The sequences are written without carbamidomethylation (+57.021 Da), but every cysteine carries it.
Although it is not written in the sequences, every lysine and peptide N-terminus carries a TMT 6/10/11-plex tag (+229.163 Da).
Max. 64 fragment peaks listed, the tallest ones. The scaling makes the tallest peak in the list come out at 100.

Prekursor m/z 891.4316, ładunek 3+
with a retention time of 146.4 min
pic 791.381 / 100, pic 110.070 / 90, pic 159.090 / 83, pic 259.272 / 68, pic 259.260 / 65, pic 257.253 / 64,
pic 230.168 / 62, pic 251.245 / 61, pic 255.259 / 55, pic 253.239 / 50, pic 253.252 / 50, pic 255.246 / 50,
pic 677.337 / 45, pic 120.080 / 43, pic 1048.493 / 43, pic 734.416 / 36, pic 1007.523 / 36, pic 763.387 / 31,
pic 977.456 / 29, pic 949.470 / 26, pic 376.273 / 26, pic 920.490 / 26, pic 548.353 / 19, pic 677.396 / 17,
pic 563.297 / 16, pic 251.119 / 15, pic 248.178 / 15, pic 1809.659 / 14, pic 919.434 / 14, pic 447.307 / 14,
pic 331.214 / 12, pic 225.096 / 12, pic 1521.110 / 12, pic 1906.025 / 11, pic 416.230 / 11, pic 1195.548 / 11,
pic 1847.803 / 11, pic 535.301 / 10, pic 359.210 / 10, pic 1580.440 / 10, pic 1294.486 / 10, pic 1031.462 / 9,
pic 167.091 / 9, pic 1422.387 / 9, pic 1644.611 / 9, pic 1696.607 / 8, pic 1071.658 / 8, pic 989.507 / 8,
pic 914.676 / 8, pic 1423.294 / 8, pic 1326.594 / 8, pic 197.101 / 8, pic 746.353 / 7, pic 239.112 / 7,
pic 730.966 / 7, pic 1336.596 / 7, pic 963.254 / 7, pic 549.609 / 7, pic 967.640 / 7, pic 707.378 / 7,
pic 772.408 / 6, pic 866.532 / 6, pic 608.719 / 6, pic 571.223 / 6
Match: EGFNNWAFMTTHSWGETAK (confidence 0.99)
Theoretical neutral mass: 2671.2895 Da
Intensity explained: 53%
Backbone bonds with an ion: 16 of 18
Measured neutral mass: 2671.273 Da
Order not fixed by the main ion series: T10-H12
Peak assignments: 110.070 [immonium H], 120.080 [immonium F], 159.090 [immonium W], 197.101 [int HS-CO], 225.096 [int HS], 230.168 [intact tag], 239.112 [int TH], 331.214 [a1], 359.210 [b1], 376.273 [y1], 416.230 [b2], 447.307 [y2], 535.301 [a3], 548.353 [y3], 563.297 [b3], 677.337 [b4], 677.396 [y4], 734.416 [y5], 763.387 [a5], 791.381 [b5], 920.490 [y6], 977.456 [b6], 989.507 [y7-H2O], 1007.523 [y7], 1031.462 [b7-NH3], 1048.493 [b7], 1195.548 [b8], 1326.594 [b9]

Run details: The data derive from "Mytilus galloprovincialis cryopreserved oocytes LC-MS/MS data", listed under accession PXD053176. The sample originates from Mytilus galloprovincialis. Experimental condition: material: oocytes; multiplexed conditions: seawater control, DMSO 1.5 M, ethylene glycol 1.5 M, each cryoprotectant with flash freezing or monitored slow freezing; fraction: 7. Enzyme: trypsin. MS/MS acquired on LTQ Orbitrap Elite.